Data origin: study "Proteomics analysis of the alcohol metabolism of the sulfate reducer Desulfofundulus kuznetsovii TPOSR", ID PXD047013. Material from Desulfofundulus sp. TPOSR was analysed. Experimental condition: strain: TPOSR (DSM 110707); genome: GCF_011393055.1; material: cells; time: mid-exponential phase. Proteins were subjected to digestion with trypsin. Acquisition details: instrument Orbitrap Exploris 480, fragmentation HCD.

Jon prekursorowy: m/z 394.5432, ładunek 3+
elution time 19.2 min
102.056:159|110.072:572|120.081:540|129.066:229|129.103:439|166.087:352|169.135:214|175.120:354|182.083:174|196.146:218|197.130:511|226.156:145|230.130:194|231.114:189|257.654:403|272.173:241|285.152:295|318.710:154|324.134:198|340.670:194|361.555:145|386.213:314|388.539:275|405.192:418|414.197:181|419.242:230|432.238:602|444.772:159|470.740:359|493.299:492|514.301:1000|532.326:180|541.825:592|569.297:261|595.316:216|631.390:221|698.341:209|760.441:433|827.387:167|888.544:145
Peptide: QILEEHWAR, 99%
Mods: none | Elemental formula: C53H80N16O15 | Precursor error: +7.5 ppm | Cleavages seen: 6 of 8 | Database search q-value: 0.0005 | Protein: Precorrin-2 C20-methyltransferase (SAMN02745219_00953, A0A1M6DKB7) | Protein positions: 71-79 | Observed mass: 1180.608 Da
Fragment assignments:
102.056,imm. E
110.072,imm. H
175.120,y_1
285.152,y_4^2
340.670,y_5-H2O^2
388.539,precursor-H2O^3
405.192,y_6-H2O^2
414.197,y_6^2
432.238,y_3
470.740,y_7^2
569.297,y_4
595.316,b_5-H2O
698.341,y_5
827.387,y_6